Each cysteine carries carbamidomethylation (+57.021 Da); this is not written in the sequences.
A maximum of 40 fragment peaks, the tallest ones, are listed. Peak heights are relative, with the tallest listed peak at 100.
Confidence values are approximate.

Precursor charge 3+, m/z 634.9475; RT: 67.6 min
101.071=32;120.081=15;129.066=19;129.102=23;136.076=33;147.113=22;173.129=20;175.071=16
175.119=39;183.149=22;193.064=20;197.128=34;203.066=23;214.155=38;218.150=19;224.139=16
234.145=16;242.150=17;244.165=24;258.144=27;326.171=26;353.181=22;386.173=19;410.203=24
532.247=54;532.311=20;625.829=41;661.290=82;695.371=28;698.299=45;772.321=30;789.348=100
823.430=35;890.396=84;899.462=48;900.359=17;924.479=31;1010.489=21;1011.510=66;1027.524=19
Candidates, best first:
#1 N(+0.98)SPLDEENLTQENQDR (85%)
#2 NSPLDEEN(+0.98)LTQENQDR (5%)
Elemental formula: C75H119N23O35
Mass error: -1.7 ppm
Backbone bonds with an ion: 7 of 15
Protein match: Alpha-1-antichymotrypsin (SERPINA3, P01011)
Position in protein: 26-41
Observed mass: 1901.821 Da
Stretches of unproven order: N1-S2, P3-N8, N13-D15
Explained peaks for the leading candidate:
101.071=32 <immonium Q>;120.081=15 <?>;129.066=19 <?>;129.102=23 <?>;136.076=33 <?>;147.113=22 <?>;173.129=20 <?>;175.071=16 <a(2)>
175.119=39 <y(1)>;183.149=22 <?>;193.064=20 <?>;197.128=34 <?>;203.066=23 <b(2)>;214.155=38 <?>;218.150=19 <?>;224.139=16 <?>
234.145=16 <?>;242.150=17 <?>;244.165=24 <?>;258.144=27 <?>;326.171=26 <int. PLD>;353.181=22 <?>;386.173=19 <y(6)-18^2+>;410.203=24 <?>
532.247=54 <y(4)>;532.311=20 <?>;625.829=41 <?>;661.290=82 <y(5)>;695.371=28 <?>;698.299=45 <int. PLDEEN>;772.321=30 <y(6)-17>;789.348=100 <y(6)>
823.430=35 <?>;890.396=84 <y(7)>;899.462=48 <?>;900.359=17 <b(8)>;924.479=31 <?>;1010.489=21 <?>;1011.510=66 <?>;1027.524=19 <?>

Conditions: The specimen is from Homo sapiens. The sample: extract: depleted plasma, basic reversed-phase peptide fraction; fraction: 1. Dissociation method: HCD.